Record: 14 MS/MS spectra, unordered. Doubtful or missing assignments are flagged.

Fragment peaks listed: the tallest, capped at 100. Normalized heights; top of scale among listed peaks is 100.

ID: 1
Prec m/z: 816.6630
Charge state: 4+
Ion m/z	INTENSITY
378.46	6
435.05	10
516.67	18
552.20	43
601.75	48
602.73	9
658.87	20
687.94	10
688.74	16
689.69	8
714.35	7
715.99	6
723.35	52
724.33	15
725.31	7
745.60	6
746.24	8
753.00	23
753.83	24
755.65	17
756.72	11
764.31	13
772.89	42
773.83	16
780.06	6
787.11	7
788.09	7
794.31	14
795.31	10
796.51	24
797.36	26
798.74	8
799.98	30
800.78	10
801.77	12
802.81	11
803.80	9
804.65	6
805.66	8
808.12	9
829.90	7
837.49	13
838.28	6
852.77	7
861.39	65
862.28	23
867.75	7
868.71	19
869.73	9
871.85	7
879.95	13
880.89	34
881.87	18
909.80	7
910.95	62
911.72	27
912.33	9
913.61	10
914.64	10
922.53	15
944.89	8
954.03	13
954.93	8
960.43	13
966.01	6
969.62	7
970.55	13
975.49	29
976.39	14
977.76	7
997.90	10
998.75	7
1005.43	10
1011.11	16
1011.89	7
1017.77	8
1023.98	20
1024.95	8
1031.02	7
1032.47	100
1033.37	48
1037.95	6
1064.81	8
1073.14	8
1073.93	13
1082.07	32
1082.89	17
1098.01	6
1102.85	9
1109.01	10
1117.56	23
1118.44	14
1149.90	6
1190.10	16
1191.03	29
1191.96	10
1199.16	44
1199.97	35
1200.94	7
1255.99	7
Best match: HPHLGNVIYAVNEVESGAVEAFSFSPHLSR, probability 90%
Molecular formula: C147H219N41O44
Theoretical neutral mass: 3262.6160 Da
Assigned peaks: b10^2 (552.20), b13^2 (723.35), y14^2 (753.00), b14^2 or b22-H2O^3 (772.89), y15^2 (796.51), y16^2 (861.39), b16^2 (880.89), y17^2 (910.95), y19^2 (1032.47)

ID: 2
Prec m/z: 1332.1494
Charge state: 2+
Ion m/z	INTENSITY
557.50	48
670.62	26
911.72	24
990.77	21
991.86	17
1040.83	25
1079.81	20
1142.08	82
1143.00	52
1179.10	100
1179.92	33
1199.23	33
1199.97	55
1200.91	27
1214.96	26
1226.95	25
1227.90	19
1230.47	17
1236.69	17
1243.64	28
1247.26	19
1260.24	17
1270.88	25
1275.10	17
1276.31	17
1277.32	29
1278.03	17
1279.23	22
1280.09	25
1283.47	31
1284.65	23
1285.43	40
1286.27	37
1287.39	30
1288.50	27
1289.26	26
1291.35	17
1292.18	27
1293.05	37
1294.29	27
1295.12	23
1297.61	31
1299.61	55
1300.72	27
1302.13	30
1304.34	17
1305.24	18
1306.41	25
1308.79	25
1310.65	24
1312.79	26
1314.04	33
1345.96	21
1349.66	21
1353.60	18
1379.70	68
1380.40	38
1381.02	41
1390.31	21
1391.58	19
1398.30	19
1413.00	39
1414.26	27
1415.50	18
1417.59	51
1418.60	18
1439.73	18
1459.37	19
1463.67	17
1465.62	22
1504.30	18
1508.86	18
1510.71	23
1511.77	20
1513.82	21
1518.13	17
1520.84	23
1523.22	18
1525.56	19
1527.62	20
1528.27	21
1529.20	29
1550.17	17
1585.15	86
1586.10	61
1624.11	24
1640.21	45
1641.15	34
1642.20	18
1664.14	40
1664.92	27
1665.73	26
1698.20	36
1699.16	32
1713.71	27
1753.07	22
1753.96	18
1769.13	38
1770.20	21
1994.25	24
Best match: EVVEGYFAALGDGEGEELQLPVGER, probability 90%
Molecular formula: C117H179N29O42
Theoretical neutral mass: 2662.2762 Da
Assigned peaks: y5 (557.50), y6 (670.62), y8 (911.72), y9 (1040.83), b10 (1079.81), y11 (1226.95), y11 M+1 (1227.90), b13 (1308.79), y13 (1413.00), y15 (1585.15), y15 M+1 (1586.10), y16 (1698.20), y16 M+1 (1699.16), b17 (1753.07), b17 M+1 (1753.96), y17 (1769.13), y17 M+1 (1770.20), b19 (1994.25)

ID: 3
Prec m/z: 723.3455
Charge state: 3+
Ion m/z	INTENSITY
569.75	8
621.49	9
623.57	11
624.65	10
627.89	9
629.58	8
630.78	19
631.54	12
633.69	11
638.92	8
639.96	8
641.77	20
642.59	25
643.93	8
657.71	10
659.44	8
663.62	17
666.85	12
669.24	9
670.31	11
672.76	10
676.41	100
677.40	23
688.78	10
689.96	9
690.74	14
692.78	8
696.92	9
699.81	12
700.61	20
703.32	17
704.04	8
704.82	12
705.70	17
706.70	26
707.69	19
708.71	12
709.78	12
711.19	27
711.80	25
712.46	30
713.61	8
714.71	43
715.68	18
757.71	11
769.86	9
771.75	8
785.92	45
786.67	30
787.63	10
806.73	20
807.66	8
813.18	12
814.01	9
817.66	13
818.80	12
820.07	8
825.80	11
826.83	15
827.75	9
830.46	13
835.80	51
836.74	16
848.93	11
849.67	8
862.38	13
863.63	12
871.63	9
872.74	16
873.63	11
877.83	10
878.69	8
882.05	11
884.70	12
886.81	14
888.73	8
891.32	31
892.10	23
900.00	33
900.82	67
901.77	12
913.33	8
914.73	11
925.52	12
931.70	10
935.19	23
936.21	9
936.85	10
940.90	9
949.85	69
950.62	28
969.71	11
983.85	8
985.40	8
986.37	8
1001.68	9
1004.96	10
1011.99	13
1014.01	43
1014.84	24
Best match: AAGAVEVGTHHHDAESFTFGK, probability 99%
Molecular formula: C95H138N28O31
Theoretical neutral mass: 2167.0083 Da
Assigned peaks: y19^3 (676.41), y15^2 (835.80), y16^2 (900.00), y17^2 (949.85)

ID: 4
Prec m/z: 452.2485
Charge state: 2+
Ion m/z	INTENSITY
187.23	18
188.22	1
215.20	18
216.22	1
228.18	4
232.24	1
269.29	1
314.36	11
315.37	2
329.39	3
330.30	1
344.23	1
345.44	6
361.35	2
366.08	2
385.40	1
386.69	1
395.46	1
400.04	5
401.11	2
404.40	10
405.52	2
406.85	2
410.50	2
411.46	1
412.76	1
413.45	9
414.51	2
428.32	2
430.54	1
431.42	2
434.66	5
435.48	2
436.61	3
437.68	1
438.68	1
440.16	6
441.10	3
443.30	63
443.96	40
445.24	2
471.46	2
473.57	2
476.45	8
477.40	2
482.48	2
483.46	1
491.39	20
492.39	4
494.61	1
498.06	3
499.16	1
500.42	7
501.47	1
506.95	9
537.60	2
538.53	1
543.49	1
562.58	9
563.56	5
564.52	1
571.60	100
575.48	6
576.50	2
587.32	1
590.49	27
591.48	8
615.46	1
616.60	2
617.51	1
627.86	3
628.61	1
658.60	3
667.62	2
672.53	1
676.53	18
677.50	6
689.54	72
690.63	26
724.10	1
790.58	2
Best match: TIVVSGDGR, probability 95%
Molecular formula: C37H66N12O14
Theoretical neutral mass: 902.4821 Da
Assigned peaks: a2 (187.23), b2 (215.20), b3 (314.36), y3-H2O (329.39), y7^2 (345.44), y4 (404.40), y4 M+1 (405.52), b4 (413.45), b4 M+1 (414.51), precursor-H2O^2 (443.30), y5 (491.39), y5 M+1 (492.39), b5 (500.42), b5 M+1 (501.47), y6 (590.49), y6 M+1 (591.48), y7 (689.54), y7 M+1 (690.63)

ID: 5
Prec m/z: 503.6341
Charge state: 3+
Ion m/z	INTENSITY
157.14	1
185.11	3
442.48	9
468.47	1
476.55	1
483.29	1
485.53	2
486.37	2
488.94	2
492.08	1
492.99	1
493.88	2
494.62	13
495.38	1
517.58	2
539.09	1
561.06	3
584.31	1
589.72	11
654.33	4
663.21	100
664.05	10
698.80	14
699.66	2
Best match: LAFGSPEILHALLK, probability 90%
Molecular formula: C72H117N17O18
Theoretical neutral mass: 1507.8762 Da
Assigned peaks: b2 (185.11), y12^3 (442.48), y10^2 (561.06), y11^2 (589.72), y12^2 (663.21), y13^2 (698.80)

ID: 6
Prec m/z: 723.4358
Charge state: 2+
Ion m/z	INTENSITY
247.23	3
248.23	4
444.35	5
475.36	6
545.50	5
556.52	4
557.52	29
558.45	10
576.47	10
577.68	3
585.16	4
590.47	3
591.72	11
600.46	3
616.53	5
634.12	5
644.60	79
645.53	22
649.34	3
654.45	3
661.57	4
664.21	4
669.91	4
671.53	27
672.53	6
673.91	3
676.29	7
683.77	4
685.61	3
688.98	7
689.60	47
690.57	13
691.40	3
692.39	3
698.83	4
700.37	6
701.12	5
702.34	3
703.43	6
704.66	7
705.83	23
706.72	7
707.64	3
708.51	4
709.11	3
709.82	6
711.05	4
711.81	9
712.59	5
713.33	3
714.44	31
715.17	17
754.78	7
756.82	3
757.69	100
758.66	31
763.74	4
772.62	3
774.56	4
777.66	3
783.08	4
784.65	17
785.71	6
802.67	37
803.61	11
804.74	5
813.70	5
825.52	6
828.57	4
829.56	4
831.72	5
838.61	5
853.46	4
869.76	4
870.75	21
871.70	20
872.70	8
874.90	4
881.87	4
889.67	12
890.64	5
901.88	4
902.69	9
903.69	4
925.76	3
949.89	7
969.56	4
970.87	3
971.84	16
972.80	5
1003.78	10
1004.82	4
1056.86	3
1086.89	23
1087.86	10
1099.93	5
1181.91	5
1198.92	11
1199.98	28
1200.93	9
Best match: VFIDTILSPLVTK, probability 99%
Molecular formula: C69H116N14O19
Theoretical neutral mass: 1444.8541 Da
Assigned peaks: b4 (475.36), y5 (557.52), b5 (576.47), y11-H2O^2 (591.72), y6 (644.60), y6 M+1 (645.53), a6 (661.57), b6-H2O (671.53), b6-H2O M+1 (672.53), b6 (689.60), b6 M+1 (690.57), precursor-H2O^2 (714.44), y7 (757.69), y7 M+1 (758.66), b7-H2O (784.65), b7-H2O M+1 (785.71), b7 (802.67), b7 M+1 (803.61), y8 (870.75), b8 (889.67), b8 M+1 (890.64), y9 (971.84), y9 M+1 (972.80), y10 (1086.89), y10 M+1 (1087.86), b10 (1099.93), b11 (1198.92), y11 (1199.98), y11 M+1 (1200.93)

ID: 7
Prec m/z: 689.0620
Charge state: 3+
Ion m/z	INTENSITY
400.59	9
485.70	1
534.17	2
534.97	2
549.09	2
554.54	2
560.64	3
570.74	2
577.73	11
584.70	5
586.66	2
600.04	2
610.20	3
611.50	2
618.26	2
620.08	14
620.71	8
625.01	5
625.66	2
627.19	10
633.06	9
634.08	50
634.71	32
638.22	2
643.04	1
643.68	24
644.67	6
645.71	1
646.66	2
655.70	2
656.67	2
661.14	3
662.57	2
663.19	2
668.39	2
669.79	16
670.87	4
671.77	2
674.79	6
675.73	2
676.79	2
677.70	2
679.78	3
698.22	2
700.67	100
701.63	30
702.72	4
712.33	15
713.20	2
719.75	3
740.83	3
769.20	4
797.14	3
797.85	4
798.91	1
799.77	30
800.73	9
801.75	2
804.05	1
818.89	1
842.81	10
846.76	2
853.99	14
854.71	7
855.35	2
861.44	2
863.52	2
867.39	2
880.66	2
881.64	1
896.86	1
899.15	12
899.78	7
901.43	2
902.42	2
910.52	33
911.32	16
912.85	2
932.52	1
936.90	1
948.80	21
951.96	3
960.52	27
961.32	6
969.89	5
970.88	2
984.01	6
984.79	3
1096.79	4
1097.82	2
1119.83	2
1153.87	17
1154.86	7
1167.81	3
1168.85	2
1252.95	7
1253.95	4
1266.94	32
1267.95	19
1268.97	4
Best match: VFLLEDHELGLVGGNLIVK, probability 99%
Molecular formula: C96H157N23O27
Theoretical neutral mass: 2064.1619 Da
Assigned peaks: y8^2 (400.59), b9^2 (549.09), b10^2 (577.73), y5 (586.66), b11^2 (634.08), y6 (643.68), y6 M+1 (644.67), y7 (700.67), y7 M+1 (701.63), b13^2 (712.33), y15^2 (797.14), y8 (799.77), y8 M+1 (800.73), b7 (854.71), b18^2 (960.52), y10 (969.89), y10 M+1 (970.88), y18^2 (984.01), b9 (1096.79), b9 M+1 (1097.82), b10 (1153.87), b10 M+1 (1154.86), b11 (1266.94), b11 M+1 (1267.95)

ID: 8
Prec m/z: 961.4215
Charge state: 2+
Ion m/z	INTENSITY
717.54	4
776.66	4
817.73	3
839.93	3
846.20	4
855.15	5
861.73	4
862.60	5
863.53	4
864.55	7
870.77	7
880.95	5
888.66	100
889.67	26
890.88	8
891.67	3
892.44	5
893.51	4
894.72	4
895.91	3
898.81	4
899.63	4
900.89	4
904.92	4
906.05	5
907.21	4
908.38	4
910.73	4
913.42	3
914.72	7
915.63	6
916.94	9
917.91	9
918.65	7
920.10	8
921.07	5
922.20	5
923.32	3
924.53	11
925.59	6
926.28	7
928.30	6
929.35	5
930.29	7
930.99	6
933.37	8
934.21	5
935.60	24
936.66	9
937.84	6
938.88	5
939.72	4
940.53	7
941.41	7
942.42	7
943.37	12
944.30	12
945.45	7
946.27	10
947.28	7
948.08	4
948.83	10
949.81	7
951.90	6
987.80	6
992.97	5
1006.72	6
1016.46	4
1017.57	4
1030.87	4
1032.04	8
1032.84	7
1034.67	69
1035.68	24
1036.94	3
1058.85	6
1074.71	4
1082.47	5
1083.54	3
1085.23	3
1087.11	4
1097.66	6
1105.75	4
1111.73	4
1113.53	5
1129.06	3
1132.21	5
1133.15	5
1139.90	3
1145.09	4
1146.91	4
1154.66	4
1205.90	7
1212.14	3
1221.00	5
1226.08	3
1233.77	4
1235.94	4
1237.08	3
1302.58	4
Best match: [Gln->pyro-Glu]-QM[Oxidation]SQGWM[Oxidation]AVPLEDSATR, probability 70%
Assigned peaks: b6 (717.54), b7 (864.55), y8 (888.66), y8 M+1 (889.67), b8 (935.60), b8 M+1 (936.66), b9-NH3 (1017.57), b9 (1034.67), b9 M+1 (1035.68)

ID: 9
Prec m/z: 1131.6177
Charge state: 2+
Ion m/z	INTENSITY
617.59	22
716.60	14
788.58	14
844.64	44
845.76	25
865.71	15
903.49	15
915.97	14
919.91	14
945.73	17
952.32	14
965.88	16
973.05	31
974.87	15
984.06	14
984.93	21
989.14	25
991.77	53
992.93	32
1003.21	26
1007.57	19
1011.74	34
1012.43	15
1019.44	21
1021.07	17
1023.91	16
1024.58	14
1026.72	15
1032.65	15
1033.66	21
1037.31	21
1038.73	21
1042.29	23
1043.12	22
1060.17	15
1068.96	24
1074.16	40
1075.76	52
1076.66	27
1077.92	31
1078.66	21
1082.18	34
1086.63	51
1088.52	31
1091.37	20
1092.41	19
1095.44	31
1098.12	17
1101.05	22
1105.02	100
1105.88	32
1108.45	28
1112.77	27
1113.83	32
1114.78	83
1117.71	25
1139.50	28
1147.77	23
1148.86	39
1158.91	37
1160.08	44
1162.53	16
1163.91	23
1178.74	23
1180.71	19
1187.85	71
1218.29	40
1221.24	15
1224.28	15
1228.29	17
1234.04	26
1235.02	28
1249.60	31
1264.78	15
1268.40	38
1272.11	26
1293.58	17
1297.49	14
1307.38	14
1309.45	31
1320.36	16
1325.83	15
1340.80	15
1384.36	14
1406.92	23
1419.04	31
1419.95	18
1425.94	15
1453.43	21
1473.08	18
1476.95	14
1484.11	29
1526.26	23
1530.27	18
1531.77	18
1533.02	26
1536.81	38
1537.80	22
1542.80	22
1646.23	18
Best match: DSLLLSTDALEIFGAVLDTIR, probability 98%
Molecular formula: C101H168N24O34
Theoretical neutral mass: 2261.2155 Da
Assigned peaks: y5 (617.59), y6 (716.60), y8 (844.64), y9 (991.77), y9 M+1 (992.93), b10-H2O (1011.74), y10 (1105.02), y10 M+1 (1105.88), b11 (1158.91), y11 (1234.04), b13 (1419.04), b13 M+1 (1419.95), y14 (1533.02), b16 (1646.23)

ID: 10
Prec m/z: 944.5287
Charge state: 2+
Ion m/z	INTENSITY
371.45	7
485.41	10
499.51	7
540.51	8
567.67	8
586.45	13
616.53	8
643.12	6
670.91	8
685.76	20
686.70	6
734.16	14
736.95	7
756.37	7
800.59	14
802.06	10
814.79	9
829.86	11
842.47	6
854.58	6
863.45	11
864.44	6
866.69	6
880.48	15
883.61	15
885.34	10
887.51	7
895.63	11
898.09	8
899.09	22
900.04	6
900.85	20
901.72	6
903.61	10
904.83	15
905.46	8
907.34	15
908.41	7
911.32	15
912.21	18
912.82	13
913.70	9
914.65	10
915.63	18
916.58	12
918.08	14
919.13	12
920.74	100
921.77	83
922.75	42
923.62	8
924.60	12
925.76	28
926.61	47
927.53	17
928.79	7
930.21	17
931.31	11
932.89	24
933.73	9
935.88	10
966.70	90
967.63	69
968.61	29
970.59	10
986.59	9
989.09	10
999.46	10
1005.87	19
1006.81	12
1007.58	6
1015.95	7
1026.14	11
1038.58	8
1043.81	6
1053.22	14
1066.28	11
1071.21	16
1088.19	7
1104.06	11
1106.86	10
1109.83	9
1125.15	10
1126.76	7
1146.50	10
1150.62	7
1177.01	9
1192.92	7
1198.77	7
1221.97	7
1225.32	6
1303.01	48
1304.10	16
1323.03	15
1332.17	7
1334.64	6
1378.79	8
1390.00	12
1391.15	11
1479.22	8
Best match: KVEAASPVTPIQTPPQPK, probability 90%
Molecular formula: C85H142N22O26
Theoretical neutral mass: 1887.0466 Da
Assigned peaks: b5 (499.51), b6 (586.45), b9-NH3 (866.69), b9 (883.61), precursor-H2O^2 (935.88), y9 (1005.87), y9 M+1 (1006.81), y10 (1106.86), b12 (1221.97), y12 (1303.01), y12 M+1 (1304.10), b13 (1323.03), y13 (1390.00), y13 M+1 (1391.15)

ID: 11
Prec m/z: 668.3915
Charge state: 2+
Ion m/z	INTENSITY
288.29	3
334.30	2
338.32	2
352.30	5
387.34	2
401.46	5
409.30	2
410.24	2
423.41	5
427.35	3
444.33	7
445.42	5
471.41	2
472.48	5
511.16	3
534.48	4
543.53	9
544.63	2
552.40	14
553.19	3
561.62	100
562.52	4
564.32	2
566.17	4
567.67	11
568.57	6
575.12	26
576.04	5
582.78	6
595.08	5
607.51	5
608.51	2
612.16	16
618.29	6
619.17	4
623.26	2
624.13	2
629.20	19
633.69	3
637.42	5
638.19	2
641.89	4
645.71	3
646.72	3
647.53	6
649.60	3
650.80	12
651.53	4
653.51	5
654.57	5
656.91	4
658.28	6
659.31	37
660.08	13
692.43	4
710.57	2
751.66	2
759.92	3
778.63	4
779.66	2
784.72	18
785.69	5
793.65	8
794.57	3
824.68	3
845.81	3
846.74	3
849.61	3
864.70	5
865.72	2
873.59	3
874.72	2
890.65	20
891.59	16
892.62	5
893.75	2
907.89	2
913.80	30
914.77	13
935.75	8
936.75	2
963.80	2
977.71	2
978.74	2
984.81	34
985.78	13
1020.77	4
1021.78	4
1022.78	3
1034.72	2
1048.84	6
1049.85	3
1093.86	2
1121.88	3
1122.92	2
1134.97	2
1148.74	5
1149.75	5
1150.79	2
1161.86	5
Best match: LTHAELQAAILR, probability 99%
Molecular formula: C59H102N18O17
Theoretical neutral mass: 1334.7670 Da
Assigned peaks: b3-H2O (334.30), b3 (352.30), y3 (401.46), b4 (423.41), y4 (472.48), b5-H2O (534.48), y5 (543.53), y5 M+1 (544.63), b5 (552.40), y10^2 (561.62), y11^2 (612.16), b6-H2O (647.53), y6-NH3 (654.57), precursor-H2O^2 (659.31), y7 (784.72), y7 M+1 (785.69), b7 (793.65), b7 M+1 (794.57), b8 (864.70), b8 M+1 (865.72), y8 (913.80), y8 M+1 (914.77), b9 (935.75), b9 M+1 (936.75), y9 (984.81), y9 M+1 (985.78), b10 (1048.84), b10 M+1 (1049.85), y10 (1121.88), y10 M+1 (1122.92), b11 (1161.86)

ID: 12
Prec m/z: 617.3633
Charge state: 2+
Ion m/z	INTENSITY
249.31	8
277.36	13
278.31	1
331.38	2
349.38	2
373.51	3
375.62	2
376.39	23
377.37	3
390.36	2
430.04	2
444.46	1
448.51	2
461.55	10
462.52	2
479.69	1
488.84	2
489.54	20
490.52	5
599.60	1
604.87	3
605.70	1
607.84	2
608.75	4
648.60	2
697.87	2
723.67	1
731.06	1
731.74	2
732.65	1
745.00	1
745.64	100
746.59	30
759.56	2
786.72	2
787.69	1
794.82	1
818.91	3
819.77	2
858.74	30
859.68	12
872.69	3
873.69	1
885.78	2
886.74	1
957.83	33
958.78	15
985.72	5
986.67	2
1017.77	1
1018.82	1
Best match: YLVLPSLVSSR, probability 99%
Molecular formula: C57H96N14O16
Theoretical neutral mass: 1232.7129 Da
Assigned peaks: a2 (249.31), b2 (277.36), y3-H2O (331.38), y3 (349.38), y7^2 (373.51), b3 (376.39), b3 M+1 (377.37), y8^2 (430.04), y4 (448.51), a4 (461.55), b4 (489.54), b4 M+1 (490.52), precursor-H2O^2 (608.75), y7 (745.64), y7 M+1 (746.59), b7 (786.72), b7 M+1 (787.69), y8 (858.74), y8 M+1 (859.68), b8 (885.78), b8 M+1 (886.74), y9 (957.83), y9 M+1 (958.78)

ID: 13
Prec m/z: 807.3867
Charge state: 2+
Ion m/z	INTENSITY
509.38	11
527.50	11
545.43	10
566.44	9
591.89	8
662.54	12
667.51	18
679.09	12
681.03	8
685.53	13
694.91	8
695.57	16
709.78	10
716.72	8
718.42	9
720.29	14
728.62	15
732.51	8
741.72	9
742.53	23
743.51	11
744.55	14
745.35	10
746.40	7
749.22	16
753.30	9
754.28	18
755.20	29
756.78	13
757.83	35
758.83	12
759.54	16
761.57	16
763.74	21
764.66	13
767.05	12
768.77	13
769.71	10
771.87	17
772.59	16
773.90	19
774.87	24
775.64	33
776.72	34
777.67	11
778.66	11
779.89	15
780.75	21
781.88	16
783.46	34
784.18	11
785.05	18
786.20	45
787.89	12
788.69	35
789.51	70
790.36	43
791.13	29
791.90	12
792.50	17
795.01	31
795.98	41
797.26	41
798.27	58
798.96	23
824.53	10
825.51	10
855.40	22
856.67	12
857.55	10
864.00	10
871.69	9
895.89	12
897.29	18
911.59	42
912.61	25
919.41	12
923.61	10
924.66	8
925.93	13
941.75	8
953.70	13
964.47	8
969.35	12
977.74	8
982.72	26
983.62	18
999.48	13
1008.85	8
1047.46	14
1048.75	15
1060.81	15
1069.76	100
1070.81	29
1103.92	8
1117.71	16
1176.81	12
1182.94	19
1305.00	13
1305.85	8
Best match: SAVSSISASEEQQYK, probability 99%
Molecular formula: C67H108N18O28
Theoretical neutral mass: 1612.7580 Da
Assigned peaks: b6-H2O (527.50), b6 (545.43), y4 (566.44), y10^2 (591.89), b8-H2O (685.53), y5 (695.57), b9-H2O (772.59), precursor-H2O^2 (798.27), y6 (824.53), y7 (911.59), y7 M+1 (912.61), y8-H2O (964.47), y8 (982.72), y8 M+1 (983.62), b11 (1048.75), y9 (1069.76), y9 M+1 (1070.81), b12 (1176.81), y10 (1182.94)

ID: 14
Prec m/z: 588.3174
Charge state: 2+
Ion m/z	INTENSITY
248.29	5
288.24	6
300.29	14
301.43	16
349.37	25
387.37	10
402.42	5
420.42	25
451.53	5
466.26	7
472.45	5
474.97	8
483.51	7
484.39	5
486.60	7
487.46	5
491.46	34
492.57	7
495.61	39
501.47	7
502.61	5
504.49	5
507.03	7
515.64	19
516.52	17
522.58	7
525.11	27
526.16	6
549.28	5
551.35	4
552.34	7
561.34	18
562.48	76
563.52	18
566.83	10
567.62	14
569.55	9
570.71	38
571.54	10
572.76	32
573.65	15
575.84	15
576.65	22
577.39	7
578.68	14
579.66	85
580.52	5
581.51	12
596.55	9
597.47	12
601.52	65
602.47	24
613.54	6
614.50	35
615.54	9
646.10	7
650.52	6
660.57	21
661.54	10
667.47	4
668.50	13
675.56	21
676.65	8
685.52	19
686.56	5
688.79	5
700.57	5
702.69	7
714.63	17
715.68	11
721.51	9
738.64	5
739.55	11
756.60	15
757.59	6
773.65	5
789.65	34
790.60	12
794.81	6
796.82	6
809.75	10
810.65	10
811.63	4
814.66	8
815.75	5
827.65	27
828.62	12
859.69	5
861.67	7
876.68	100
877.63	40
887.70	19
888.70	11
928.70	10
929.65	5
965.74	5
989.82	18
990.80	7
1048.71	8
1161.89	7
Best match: DALSNLAAATTK, probability 99%
Molecular formula: C49H86N14O19
Theoretical neutral mass: 1174.6194 Da
Assigned peaks: y2 (248.29), b3 (300.29), y3 (349.37), b4 (387.37), y4-H2O (402.42), y4 (420.42), b5-H2O (483.51), y5 (491.46), y5 M+1 (492.57), y10^2 (495.61), b5 (501.47), y6 (562.48), y6 M+1 (563.52), precursor-H2O^2 (579.66), b6-H2O (596.55), b6-NH3 (597.47), b6 (614.50), b6 M+1 (615.54), b7-H2O (667.47), b7-NH3 (668.50), y7 (675.56), y7 M+1 (676.65), b7 (685.52), b7 M+1 (686.56), b8-H2O (738.64), b8-NH3 (739.55), b8 (756.60), b8 M+1 (757.59), y8 (789.65), y8 M+1 (790.60), b9-NH3 (810.65), b9-NH3 M+1 (811.63), b9 (827.65), b9 M+1 (828.62), y9-NH3 (859.69), y9 (876.68), y9 M+1 (877.63), b10 (928.70), b10 M+1 (929.65), y10 (989.82), y10 M+1 (990.80)

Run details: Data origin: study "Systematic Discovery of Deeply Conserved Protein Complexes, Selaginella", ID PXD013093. Sample species: Selaginella moellendorffii. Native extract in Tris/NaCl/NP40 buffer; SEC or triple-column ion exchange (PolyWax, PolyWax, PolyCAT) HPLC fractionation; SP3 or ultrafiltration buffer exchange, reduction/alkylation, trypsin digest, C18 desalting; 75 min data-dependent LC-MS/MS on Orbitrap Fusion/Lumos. Proteolytic enzyme: trypsin. Measured on Orbitrap Fusion Lumos. Fragment m/z values are accurate only to about 0.5.